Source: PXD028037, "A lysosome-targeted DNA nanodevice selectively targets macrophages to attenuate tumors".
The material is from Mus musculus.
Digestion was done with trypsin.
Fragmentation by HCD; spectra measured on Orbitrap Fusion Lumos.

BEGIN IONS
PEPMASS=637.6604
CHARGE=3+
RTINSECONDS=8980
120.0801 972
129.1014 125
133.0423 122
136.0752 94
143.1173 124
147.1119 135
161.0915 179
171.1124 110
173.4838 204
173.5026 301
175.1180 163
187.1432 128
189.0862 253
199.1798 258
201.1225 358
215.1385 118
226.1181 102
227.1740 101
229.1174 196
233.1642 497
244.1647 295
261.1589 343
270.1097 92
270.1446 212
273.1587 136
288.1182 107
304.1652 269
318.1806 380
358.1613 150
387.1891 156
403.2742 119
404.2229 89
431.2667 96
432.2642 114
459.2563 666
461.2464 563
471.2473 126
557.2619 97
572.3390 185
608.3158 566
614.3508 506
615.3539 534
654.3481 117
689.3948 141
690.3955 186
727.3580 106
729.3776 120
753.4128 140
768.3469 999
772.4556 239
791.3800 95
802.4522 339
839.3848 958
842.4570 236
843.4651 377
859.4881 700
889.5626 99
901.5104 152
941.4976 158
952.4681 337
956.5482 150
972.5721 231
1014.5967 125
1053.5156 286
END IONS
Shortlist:
- STVN(deam)TAVALTLAC(cam)FGTQR - 95%
Modifications: deamidation on N4 and carbamidomethylation on C13 | Elemental formula: C81H135N23O28S | Calculated mass: 1909.9568 Da | Precursor error: +1.4 ppm | Share of listed intensity explained: 39% | Bond coverage: 9 of 17 | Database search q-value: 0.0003 | Source protein: Arginase-1 (Arg1, Q61176) | Residues: 291-308 | Residues whose order the peaks leave open: S1-T2, V3-L9, T16-Q17
Peak identities: {"768.3469": "y6+", "120.0801": "immonium F", "839.3848": "y7+", "608.3158": "y5+", "461.2464": "y4+", "952.4681": "y8+", "1053.5156": "y9+", "189.0862": "b2+", "270.1446": "b3-H2O+", "161.0915": "a2+", "175.1180": "y1+", "941.4976": "b10-H2O+", "387.1891": "VN(deam)TA internal", "133.0423": "immonium C(cam)", "288.1182": "N(deam)TA internal", "727.3580": "b8-H2O+", "557.2619": "b6-H2O+", "270.1097": "N(deam)TA-H2O internal", "404.2229": "y3+"}